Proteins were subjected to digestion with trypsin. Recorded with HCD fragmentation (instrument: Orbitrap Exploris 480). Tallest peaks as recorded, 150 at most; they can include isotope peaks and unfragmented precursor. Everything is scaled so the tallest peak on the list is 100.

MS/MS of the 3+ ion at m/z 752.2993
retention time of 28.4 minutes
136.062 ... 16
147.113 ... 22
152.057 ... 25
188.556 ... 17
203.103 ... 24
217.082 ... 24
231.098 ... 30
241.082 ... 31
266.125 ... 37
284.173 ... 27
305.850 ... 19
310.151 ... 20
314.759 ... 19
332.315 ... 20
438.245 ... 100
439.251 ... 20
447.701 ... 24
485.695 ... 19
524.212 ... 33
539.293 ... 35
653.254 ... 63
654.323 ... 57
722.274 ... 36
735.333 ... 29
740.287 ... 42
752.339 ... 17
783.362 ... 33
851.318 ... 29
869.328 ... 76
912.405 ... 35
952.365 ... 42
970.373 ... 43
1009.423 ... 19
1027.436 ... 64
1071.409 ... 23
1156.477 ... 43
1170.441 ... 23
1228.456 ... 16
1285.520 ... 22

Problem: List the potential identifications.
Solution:
- HQEEESETEEDEEDTPGHK (very strong, 99%)

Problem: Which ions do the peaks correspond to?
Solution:
147.11	y1
284.17	y2
438.25	y4
539.29	y5
654.32	y6
783.36	y7
912.41	y8
1027.44	y9
1156.48	y10
1285.52	y11
266.13	b2
524.21	b4
653.25	b5
740.29	b6
869.33	b7
970.37	b8
485.70	b8^2
1228.46	b10
447.70	y8-H2O^2
1009.42	y9-H2O
722.27	b6-H2O
851.32	b7-H2O
952.37	b8-H2O
203.10	int(ET-CO)
217.08	int(ES)
231.10	int(ET)
439.25	y4 iso1

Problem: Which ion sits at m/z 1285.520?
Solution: m/z 1285.520 is y11: the last 11 residues (EEDEEDTPGHK), charge 1+.